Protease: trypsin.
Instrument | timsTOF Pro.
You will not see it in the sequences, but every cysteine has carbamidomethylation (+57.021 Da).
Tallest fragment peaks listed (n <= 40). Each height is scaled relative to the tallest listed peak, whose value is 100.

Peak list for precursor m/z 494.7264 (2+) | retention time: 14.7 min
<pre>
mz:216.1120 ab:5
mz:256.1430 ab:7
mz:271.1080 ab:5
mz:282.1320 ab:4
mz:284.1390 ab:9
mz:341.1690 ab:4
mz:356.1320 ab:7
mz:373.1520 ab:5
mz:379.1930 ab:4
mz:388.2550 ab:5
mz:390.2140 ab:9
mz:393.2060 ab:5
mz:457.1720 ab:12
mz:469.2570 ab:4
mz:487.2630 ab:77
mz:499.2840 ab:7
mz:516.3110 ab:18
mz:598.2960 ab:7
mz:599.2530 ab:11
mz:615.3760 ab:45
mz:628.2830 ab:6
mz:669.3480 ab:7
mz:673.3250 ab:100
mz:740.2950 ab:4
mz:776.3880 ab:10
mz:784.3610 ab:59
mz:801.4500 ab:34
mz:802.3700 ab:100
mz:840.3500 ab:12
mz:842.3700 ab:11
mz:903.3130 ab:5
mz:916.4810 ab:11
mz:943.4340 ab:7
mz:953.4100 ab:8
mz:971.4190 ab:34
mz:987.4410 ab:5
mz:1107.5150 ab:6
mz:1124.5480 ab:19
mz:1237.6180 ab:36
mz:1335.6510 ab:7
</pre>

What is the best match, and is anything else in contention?
WEGEPWGK, probability 0.99

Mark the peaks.
y3+ 390.2140, y4+ 487.2630, y6+ 673.3250, y7+ 802.3700, b3+ 373.1520, b5+ 599.2530, y4-H2O+ 469.2570, y5-H2O+ 598.2960, y7-H2O+ 784.3610, int. PW-CO 256.1430, int. PW 284.1390